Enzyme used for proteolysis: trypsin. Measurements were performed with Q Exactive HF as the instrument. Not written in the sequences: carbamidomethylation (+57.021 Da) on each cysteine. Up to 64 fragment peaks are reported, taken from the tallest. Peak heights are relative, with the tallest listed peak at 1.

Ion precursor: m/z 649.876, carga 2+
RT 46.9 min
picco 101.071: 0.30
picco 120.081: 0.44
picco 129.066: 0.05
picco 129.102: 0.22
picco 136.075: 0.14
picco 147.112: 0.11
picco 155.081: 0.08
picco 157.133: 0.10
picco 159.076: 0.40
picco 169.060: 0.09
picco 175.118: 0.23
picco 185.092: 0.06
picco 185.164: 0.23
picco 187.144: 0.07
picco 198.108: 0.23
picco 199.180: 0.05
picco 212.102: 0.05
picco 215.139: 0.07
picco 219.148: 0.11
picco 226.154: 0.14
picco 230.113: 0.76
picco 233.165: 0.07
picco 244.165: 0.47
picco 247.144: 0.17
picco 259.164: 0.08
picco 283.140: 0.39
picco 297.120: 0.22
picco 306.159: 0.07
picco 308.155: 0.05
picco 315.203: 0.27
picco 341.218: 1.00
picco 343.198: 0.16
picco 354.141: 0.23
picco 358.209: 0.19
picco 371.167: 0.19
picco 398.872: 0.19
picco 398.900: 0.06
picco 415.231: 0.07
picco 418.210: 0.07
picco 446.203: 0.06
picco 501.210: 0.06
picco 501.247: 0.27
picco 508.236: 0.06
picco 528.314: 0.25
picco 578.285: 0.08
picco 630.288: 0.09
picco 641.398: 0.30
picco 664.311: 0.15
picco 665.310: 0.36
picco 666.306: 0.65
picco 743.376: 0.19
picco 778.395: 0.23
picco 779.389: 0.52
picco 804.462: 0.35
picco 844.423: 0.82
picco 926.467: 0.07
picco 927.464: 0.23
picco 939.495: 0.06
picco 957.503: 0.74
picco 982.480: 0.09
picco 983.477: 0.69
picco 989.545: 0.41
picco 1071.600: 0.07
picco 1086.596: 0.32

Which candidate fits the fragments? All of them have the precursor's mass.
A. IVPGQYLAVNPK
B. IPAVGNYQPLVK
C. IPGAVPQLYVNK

IVPGQYLAVNPK (A). Per candidate, the matched b and y ions number 8 for A, 1 for B and 1 for C.

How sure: firm
Assigned peaks: y1 at 147.112 | y2 at 244.165 | y3 at 358.209 | y5 at 528.314 | y6 at 641.398 | y7 at 804.462 | y9 at 989.545 | y10 at 1086.596 | y1-H2O at 129.102 | y2-H2O at 226.154 | a2 at 185.164 | imm. Q at 101.071 | imm. Y at 136.075
Looks chimeric with: TGAILTIECPPK, charge 2, m/z 650.35; its peaks: b2 at 159.076 | b3 at 230.113 | y3 at 341.218 | b4 at 343.198 | y4 at 501.247 | y5 at 630.288 | y6 at 743.376 | y7 at 844.423 | y8 at 957.503